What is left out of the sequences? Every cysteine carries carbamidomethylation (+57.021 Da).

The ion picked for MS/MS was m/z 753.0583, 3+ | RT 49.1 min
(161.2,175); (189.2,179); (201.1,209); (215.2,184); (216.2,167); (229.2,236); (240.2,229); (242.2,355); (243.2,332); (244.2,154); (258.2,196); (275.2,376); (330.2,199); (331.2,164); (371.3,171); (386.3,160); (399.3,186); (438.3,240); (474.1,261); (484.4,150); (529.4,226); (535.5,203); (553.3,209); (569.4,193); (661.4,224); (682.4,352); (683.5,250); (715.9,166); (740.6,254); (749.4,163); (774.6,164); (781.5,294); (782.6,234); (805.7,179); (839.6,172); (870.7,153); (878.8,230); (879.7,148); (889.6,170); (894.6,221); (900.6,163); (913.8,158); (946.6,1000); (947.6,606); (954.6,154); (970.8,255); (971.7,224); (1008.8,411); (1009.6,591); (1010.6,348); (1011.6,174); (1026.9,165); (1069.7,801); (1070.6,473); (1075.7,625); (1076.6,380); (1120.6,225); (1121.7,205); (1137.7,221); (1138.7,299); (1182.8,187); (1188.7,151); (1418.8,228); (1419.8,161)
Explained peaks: 275.2 -> y2 +KK, 661.4 -> y5 +EQE, 774.6 -> y6 +L, 889.6 -> y7 +S(+27.99), 946.6 -> y8 +G, 1075.7 -> y9 +E, 1188.7 -> y10 +L, 1418.8 -> y12 +DD, 1008.8 -> y17^2+, 242.2 -> b2 +IK, 484.4 -> b4 +LE, 740.6 -> b6 +QQ, 839.6 -> b7 +V, 954.6 -> b8 +D, 1069.7 -> b9 +D, 535.5 -> b9^2+, 1182.8 -> b10 +L, 258.2 -> y2-NH3, 529.4 -> y9-H2O^2+, 947.6 -> y8 isotope, 1070.6 -> b9 isotope, 1076.6 -> y9 isotope, 1419.8 -> y12 isotope
Hits:
1. IKLEQQVDDLEGS(+27.99)LEQEKK	90%
Modified residues: formylation on S13
Molecular formula: C96H161N25O37
Matched intensity: 46%
Bonds covered: 12 of 18
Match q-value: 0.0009
Measured neutral mass: 2256.153 Da
Order taken from the database: I1-K2, L3-E4, E15-E17

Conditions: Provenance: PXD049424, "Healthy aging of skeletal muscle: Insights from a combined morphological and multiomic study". This sample is of Homo sapiens origin. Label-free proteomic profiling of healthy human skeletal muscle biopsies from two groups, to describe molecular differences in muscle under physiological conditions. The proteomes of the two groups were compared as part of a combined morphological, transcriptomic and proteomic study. Experimental condition: material: skeletal muscle biopsy; clinical group: healthy (no neuromuscular disorder); extract: whole tissue protein lysate, tryptic digest. The proteins had been digested by trypsin. Precursors were fragmented using HCD; instrument: Orbitrap Fusion Lumos. Low-resolution MS/MS; allow 0.5 m/z on fragment masses.